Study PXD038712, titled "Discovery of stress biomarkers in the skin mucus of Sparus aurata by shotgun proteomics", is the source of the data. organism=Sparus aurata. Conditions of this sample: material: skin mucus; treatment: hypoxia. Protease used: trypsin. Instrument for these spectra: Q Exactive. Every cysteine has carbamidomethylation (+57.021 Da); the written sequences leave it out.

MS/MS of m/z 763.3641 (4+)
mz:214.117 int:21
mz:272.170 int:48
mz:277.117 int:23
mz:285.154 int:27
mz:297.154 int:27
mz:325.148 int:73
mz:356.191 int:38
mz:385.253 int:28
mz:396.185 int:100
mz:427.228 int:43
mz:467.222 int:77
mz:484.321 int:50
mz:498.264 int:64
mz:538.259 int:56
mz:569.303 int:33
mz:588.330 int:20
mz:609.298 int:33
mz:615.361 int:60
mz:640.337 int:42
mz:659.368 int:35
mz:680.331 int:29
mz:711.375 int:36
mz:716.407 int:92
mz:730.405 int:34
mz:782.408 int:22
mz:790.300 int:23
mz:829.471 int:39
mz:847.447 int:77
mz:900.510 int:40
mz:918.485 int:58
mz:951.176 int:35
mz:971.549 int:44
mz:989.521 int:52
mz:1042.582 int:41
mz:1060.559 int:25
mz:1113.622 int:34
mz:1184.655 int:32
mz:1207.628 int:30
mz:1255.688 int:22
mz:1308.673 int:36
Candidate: SLDM[Oxidation]DGNGVVSFEEFVTFAAAMTMVLPR
Probability correct: 90%
Mods: oxidation on M4
Formula: C134H208N32O43S3
Monoisotopic mass: 3049.4235 Da
Precursor error: +1.2 ppm
Bond coverage: 11 of 27
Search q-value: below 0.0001
From protein: EF-hand domain-containing protein (A0A671W847)
Location: 56-83
Taxon: Sparus aurata
Precursor neutral mass: 3049.427 Da
Order taken from the database: S1-V16, P27-R28
Ions assigned: 272.170 y2; 385.253 y3; 484.321 y4; 615.361 y5; 716.407 y6; 847.447 y7; 918.485 y8; 989.521 y9; 1060.559 y10; 1207.628 y11; 1308.673 y12; 214.117 internal AAA